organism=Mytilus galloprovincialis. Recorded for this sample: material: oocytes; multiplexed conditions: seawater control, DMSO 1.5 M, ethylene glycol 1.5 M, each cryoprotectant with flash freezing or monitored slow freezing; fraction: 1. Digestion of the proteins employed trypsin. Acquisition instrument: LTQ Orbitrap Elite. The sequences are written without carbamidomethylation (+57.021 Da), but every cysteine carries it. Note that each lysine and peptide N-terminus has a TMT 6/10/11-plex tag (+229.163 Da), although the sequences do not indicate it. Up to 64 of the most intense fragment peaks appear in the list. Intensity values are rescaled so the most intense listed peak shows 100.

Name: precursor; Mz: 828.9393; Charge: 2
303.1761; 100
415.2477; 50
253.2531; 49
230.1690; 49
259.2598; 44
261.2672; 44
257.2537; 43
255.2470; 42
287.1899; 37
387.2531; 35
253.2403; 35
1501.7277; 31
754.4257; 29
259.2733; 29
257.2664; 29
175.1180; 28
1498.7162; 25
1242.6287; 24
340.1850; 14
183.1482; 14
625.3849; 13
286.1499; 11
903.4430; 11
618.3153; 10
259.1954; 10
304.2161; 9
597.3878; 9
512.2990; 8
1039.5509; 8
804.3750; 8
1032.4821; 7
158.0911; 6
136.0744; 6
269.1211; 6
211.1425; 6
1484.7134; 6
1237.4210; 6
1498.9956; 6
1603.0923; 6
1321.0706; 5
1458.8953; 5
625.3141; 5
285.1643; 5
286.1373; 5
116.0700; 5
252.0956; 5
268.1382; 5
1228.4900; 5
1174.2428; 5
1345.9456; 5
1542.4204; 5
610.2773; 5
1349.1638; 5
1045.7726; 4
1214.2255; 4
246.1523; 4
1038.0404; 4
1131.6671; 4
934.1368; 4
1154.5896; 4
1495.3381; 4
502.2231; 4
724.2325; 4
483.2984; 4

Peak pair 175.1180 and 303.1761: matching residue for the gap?
The residue matching the gap of 128.0581 is glutamine (Q), residue mass 128.0586.

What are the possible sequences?
- GQPIEVGEVTDQR | 0.99

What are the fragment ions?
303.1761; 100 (y2)
415.2477; 50 (b2)
253.2531; 49 (unknown)
230.1690; 49 (intact tag)
259.2598; 44 (unknown)
261.2672; 44 (unknown)
257.2537; 43 (unknown)
255.2470; 42 (unknown)
287.1899; 37 (b1)
387.2531; 35 (a2)
253.2403; 35 (unknown)
1501.7277; 31 (unknown)
754.4257; 29 (b5)
259.2733; 29 (unknown)
257.2664; 29 (unknown)
175.1180; 28 (y1)
1498.7162; 25 (unknown)
1242.6287; 24 (y11)
340.1850; 14 (internal-PIE)
183.1482; 14 (unknown)
625.3849; 13 (b4)
286.1499; 11 (y2-NH3)
903.4430; 11 (y8)
618.3153; 10 (y5)
259.1954; 10 (a1)
304.2161; 9 (unknown)
597.3878; 9 (a4)
512.2990; 8 (b3)
1039.5509; 8 (b8)
804.3750; 8 (y7)
1032.4821; 7 (y9)
158.0911; 6 (y1-NH3)
136.0744; 6 (unknown)
269.1211; 6 (unknown)
211.1425; 6 (unknown)
1484.7134; 6 (unknown)
1237.4210; 6 (unknown)
1498.9956; 6 (unknown)
1603.0923; 6 (unknown)
1321.0706; 5 (unknown)
1458.8953; 5 (unknown)
625.3141; 5 (internal-PIEVGE)
285.1643; 5 (y2-H2O)
286.1373; 5 (internal-EVG)
116.0700; 5 (unknown)
252.0956; 5 (unknown)
268.1382; 5 (unknown)
1228.4900; 5 (unknown)
1174.2428; 5 (unknown)
1345.9456; 5 (unknown)
1542.4204; 5 (unknown)
610.2773; 5 (unknown)
1349.1638; 5 (unknown)
1045.7726; 4 (unknown)
1214.2255; 4 (unknown)
246.1523; 4 (unknown)
1038.0404; 4 (unknown)
1131.6671; 4 (unknown)
934.1368; 4 (unknown)
1154.5896; 4 (unknown)
1495.3381; 4 (unknown)
502.2231; 4 (y4-NH3)
724.2325; 4 (unknown)
483.2984; 4 (unknown)

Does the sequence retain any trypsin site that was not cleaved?
Missed cleavages: none.

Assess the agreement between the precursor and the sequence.
The theoretical m/z is 828.9414, which gives an error of -2.5 ppm.

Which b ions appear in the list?
b1, b2, b3, b4, b5 and b8.

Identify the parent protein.
Uncharacterized protein (MGAL_10B074474, A0A8B6GHG4), residues 504 to 516.